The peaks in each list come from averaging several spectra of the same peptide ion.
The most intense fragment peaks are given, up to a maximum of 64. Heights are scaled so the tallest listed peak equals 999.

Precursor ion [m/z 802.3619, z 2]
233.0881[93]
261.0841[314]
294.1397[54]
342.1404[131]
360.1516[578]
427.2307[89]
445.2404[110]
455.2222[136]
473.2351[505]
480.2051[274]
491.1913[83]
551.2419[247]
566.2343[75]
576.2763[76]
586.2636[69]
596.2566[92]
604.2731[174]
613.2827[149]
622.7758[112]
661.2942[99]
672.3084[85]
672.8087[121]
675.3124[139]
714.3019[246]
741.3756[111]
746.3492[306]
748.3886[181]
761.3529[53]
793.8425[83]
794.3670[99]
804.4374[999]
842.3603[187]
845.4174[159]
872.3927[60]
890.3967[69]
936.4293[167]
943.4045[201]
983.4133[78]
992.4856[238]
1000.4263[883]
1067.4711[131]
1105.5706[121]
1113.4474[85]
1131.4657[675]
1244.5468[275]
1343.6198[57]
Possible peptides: {"EMVIMGTQYAGEM(ox)K": "99%"}
Modifications: oxidation on M13
Elemental formula: C67H110N16O23S3
Explained intensity: 68%
Bonds covered: 10 of 13
Residues whose order the peaks leave open: E1-M2, G11-E12, M13-K14
Annotated peaks:
* 261.0841 = b2
* 294.1397 = y2
* 342.1404 = b3-H2O
* 360.1516 = b3
* 445.2404 = a4
* 455.2222 = b4-H2O
* 473.2351 = b4
* 480.2051 = y4
* 551.2419 = y5
* 566.2343 = y10²⁺
* 576.2763 = a5
* 586.2636 = b5-H2O
* 604.2731 = b5
* 622.7758 = y11²⁺
* 661.2942 = b6
* 672.3084 = y12²⁺
* 672.8087 = y12²⁺ M+1
* 714.3019 = y6
* 793.8425 = precursor-NH3²⁺
* 842.3603 = y7
* 872.3927 = b8-H2O
* 890.3967 = b8
* 936.4293 = y9-CH4SO
* 943.4045 = y8
* 1000.4263 = y9
* 1067.4711 = y10-CH4SO
* 1113.4474 = y10-H2O
* 1131.4657 = y10
* 1244.5468 = y11
* 1343.6198 = y12

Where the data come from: Material from Zea mays was analysed. Fragmentation was done with CID.